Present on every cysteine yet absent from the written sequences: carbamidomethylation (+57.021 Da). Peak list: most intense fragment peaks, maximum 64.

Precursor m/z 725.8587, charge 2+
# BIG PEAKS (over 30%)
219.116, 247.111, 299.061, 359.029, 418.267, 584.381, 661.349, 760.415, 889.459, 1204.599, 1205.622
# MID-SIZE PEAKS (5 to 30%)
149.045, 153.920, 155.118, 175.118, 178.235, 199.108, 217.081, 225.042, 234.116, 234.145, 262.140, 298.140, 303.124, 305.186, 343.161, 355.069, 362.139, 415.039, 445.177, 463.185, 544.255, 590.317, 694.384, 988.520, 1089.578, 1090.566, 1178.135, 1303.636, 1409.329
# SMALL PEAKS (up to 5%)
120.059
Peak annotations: [(234.145, "y2"), (305.186, "y3"), (418.267, "y4"), (590.317, "y6"), (661.349, "y7"), (760.415, "y8"), (889.459, "y9"), (988.520, "y10"), (1089.578, "y11"), (1204.599, "y12"), (247.111, "b2"), (362.139, "b3"), (463.185, "b4"), (298.140, "b3-CH4SO"), (445.177, "b4-H2O"), (219.116, "a2"), (217.081, "internal DT"), (343.161, "internal VAGD")]
Best candidate: M(+15.99)VDTVEVAGDLASK, firm, 99%
Chemical formula: C60H103N15O24S
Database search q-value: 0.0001
Species: Trichoplusia ni
Neutral mass: 1449.703 Da

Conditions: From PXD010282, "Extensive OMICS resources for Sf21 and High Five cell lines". Species in the dataset: Spodoptera frugiperda and Trichoplusia ni. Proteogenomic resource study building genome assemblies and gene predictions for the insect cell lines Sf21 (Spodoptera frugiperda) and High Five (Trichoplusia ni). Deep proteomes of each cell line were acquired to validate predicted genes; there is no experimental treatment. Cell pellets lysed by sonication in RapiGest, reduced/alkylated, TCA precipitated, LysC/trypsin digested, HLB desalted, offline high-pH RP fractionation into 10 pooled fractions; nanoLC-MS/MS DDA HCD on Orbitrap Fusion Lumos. Sample details: strain: High Five; material: cells; extract: tryptic peptides, high pH reversed-phase prefractionated; method: MaxQuant Andromeda peak list, HCD FTMS. Enzyme used for proteolysis: trypsin. The peak lists were processed by MaxQuant, which moves fragments of known charge to their 1+ m/z.